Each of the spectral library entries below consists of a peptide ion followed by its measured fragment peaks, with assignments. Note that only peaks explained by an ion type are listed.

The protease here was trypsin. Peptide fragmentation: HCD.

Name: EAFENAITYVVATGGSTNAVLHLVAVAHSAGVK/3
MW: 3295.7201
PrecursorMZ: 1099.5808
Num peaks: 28
120.080 33 immonium F
136.075 25 immonium Y
201.087 23 b2
461.269 24 y5
462.198 26 AFEN internal
574.217 19 b5-NH3
598.332 23 y6
644.265 50 b6-H2O
645.257 42 b6-NH3
662.279 46 b6
669.366 29 y7
758.332 21 b7-NH3
768.435 22 y8
839.465 45 y9
938.529 27 y10
944.522 27 y20 2+
945.027 57 y20 2+ isotope
995.040 37 y21 2+
1030.569 68 y22 2+
1080.101 54 y23 2+
1080.600 100 y23 2+ isotope
1129.639 43 y24 2+
1188.680 43 y12
1202.668 24 y25-NH3 2+
1211.164 42 y25 2+
1261.690 85 y26 2+
1301.755 45 y13
1318.219 26 y27 2+
Confidence: 0.99